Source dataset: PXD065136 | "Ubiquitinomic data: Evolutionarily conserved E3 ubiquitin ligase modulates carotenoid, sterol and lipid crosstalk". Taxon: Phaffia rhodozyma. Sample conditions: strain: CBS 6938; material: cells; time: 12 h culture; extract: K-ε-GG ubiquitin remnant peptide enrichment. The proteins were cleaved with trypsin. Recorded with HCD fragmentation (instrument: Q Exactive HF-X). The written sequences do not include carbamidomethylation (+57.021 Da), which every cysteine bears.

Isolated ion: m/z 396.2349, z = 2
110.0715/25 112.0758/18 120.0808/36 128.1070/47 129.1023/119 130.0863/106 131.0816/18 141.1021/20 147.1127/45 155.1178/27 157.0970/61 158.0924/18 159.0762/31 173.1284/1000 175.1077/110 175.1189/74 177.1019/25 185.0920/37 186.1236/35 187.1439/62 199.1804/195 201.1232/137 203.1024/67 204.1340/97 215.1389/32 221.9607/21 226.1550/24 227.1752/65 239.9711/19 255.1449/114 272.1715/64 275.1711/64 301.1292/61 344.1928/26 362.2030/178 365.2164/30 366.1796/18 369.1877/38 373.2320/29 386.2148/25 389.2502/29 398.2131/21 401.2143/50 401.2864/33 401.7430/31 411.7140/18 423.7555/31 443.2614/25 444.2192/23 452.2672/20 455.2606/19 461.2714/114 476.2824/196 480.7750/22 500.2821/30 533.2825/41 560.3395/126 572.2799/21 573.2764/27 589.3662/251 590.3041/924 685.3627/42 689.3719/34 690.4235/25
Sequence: TTLSTLR (prob. 95%)
Mods: none
Molecular formula: C33H62N10O12
Monoisotopic mass: 790.4549 Da
Explained intensity: 15%
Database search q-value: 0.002
Organism: Phaffia rhodozyma
Residues whose order the peaks leave open: T5-L6
Matched peaks: {"158.0924": "y1-NH3", "175.1077": "a2", "175.1189": "y1", "185.0920": "b2-H2O", "203.1024": "b2", "389.2502": "y3", "476.2824": "y4", "589.3662": "y5"}
Likely also present: TVGFNPR/2 at m/z 395.71, with b2 201.1232, y2 272.1715, y3 386.2148, y4 533.2825, y5 590.3041, y6 689.3719